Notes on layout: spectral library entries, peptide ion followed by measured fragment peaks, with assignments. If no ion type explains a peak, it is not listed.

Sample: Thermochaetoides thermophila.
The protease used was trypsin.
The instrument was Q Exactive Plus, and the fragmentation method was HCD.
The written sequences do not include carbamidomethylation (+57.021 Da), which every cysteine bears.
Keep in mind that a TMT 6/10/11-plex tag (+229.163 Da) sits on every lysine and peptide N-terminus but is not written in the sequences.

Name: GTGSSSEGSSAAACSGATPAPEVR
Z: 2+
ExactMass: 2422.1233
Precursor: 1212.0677
mz: [1203.57, 668.37, 274.19, 230.17, 835.40, 175.12, 483.26, 500.28, 532.29, 1203.06, 388.24, 1137.52, 1208.56, 1279.60, 979.45, 287.19, 619.32, 1588.74, 706.36, 1144.54, 1216.57, 1066.49, 769.42, 651.35, 984.51, 591.33, 897.48, 1215.57, 445.26, 807.41, 1444.68, 1359.64, 892.42, 326.17, 1358.65, 678.36, 1357.65, 257.16, 504.30, 1439.62, 1286.61, 360.24]
RelativeIntensity: [999, 734, 587, 506, 491, 461, 401, 379, 345, 296, 274, 264, 239, 239, 231, 231, 228, 219, 199, 193, 188, 187, 183, 178, 177, 163, 159, 157, 149, 143, 143, 129, 127, 125, 123, 119, 118, 116, 111, 108, 107, 103]
ann: ["precursor-17(2+)", "y_6", "y_2", "intact tag", "b_7", "y_1", "y_4-17", "y_4", "b_4", "precursor-18(2+)", "b_2", "b_11", "b_12", "b_13", "b_9", "b_1", "b_5", "y_17", "b_6", "y_11", "y_12 isotope", "b_10", "y_7", "y_6-17", "y_10", "a_5", "y_9", "y_12", "b_3", "a_7", "y_15", "y_14 2nd isotope", "b_8", "int. PEV", "y_14 isotope", "a_6", "y_14", "y_2-17", "a_4", "b_14", "y_13", "a_2"]
Match confidence: confident, 99%

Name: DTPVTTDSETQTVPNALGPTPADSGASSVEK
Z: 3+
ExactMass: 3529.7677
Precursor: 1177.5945
mz: [1276.65, 283.14, 212.10, 642.37, 959.49, 993.54, 1175.57, 638.83, 1531.78, 743.41, 505.32, 230.17, 1474.76, 691.42, 1108.57, 376.28, 778.45, 446.25, 906.51, 1505.73, 1046.52, 844.46, 284.12, 1487.70, 1605.78, 1404.67, 1586.78, 1604.79, 964.01, 849.49, 396.22, 1258.61, 604.39, 1028.51, 1162.59, 345.20, 1157.56, 230.11, 766.90, 766.40, 629.82, 614.37, 826.45, 217.08, 155.08]
RelativeIntensity: [999, 861, 815, 780, 749, 749, 743, 540, 527, 502, 437, 432, 408, 396, 390, 380, 355, 327, 311, 291, 290, 257, 239, 209, 203, 187, 184, 178, 166, 161, 158, 157, 157, 151, 144, 134, 134, 129, 129, 123, 115, 115, 115, 112, 110]
ann: ["y_11", "int. PNA", "int. PN", "b_4", "b_7", "y_8", "b_9", "y_11(2+)", "y_14", "b_5", "y_2", "intact tag", "y_13", "y_4", "y_9", "y_1", "y_5", "b_2", "y_7", "b_12", "b_8", "b_6", "int. PAD", "b_12-18", "b_13 isotope", "b_11", "b_13-18", "b_13", "y_18(2+)", "y_6", "int. PNAL", "b_10-18", "y_3", "b_8-18", "y_10-17", "b_1", "b_9-18", "int. TQ", "y_14(2+) isotope", "y_14(2+)", "y_11-18(2+)", "a_4", "b_6-18", "int. TD", "int. GP"]
Match confidence: confident, 99%